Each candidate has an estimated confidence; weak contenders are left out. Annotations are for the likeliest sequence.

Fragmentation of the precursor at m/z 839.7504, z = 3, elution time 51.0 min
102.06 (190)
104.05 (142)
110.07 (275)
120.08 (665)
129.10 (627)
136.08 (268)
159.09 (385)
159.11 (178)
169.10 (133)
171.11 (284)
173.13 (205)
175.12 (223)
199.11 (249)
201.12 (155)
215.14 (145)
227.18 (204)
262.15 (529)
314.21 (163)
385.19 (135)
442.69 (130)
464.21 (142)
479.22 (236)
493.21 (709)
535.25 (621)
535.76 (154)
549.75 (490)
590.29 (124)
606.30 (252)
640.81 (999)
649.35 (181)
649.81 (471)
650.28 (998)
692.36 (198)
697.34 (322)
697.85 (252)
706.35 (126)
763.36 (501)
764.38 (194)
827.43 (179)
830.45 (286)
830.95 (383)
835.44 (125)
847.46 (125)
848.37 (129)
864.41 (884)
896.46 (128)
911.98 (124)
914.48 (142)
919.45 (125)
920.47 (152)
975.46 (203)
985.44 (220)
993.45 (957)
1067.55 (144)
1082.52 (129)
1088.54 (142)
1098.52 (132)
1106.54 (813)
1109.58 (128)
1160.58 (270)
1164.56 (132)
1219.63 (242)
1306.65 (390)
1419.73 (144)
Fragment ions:
175.12 → y1+
262.15 → y2+
464.21 → y4+
535.25 → y5+
650.28 → y6+
763.36 → y7+
864.41 → y8+
993.45 → y9+
1106.54 → y10+
1219.63 → y11+
1306.65 → y12+
1419.73 → y13+
835.44 → y15++
199.11 → b2+
385.19 → b3+
493.21 → b8++
1098.52 → b9+
549.75 → b9++
606.30 → b10++
649.81 → b11++
706.35 → b12++
827.43 → b14++
1088.54 → y10-H2O+
640.81 → b11-H2O++
697.34 → b12-H2O++
171.11 → a2+
173.13 → int. LS-CO
201.12 → int. LS
215.14 → int. TL
227.18 → int. LL
314.21 → int. LLS
102.06 → Imm-E
110.07 → Imm-H
136.08 → Imm-Y
159.09 → Imm-W
First choice: TPWYQGDHLLSILETLDASDSR
Chance of being right: 99%
Mods: none
Monoisotopic mass: 2516.2183 Da
Cleavages seen: 16 of 21
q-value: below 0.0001
Protein match: Sulfate adenylyltransferase subunit 1 (cysN, B2URN7)
Residues: 208-229
Neutral mass: 2516.229 Da
Order taken from the database: T1-P2, Y4-D7, S19-D20

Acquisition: The sample was obtained from Akkermansia muciniphila ATCC BAA-835. Digestion: trypsin. Instrument: Orbitrap Exploris 480; fragmentation: HCD.